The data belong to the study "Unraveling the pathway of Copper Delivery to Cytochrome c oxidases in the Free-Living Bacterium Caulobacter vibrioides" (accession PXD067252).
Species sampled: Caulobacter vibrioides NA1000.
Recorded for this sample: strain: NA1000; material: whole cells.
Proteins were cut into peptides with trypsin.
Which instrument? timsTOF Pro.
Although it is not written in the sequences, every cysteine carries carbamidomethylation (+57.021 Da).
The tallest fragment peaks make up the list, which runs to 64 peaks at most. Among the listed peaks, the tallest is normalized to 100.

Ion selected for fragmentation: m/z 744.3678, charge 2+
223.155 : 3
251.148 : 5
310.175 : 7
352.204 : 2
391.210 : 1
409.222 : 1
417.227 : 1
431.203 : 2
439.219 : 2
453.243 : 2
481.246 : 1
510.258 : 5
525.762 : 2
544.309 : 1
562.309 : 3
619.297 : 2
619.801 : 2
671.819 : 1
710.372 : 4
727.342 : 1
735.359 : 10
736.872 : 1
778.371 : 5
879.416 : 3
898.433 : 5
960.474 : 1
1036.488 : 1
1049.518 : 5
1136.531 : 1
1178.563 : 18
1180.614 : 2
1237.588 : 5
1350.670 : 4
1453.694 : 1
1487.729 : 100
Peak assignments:
1487.73 precursor
1178.56 b11
735.36 precursor-H2O^2+
310.18 y2
510.26 y4
1237.59 y11
251.15 b2
778.37 b7
1049.52 b10
898.43 y8
1350.67 y12
710.37 y6
223.16 a2
879.42 b8
619.80 y11^2+ iso1
453.24 b4
439.22 y3
431.20 b8-H2O^2+
619.30 y11^2+
1136.53 y10
960.47 b9-H2O
Assignment: HLTTHGMTVAEYK (firm, 99%)
PTMs: none
Chemical formula: C65H102N18O20S
Calculated mass: 1486.7238 Da
Mass error: -1.9 ppm
Neutral mass: 1486.721 Da
Order not shown by the fragments: G6-M7, Y12-K13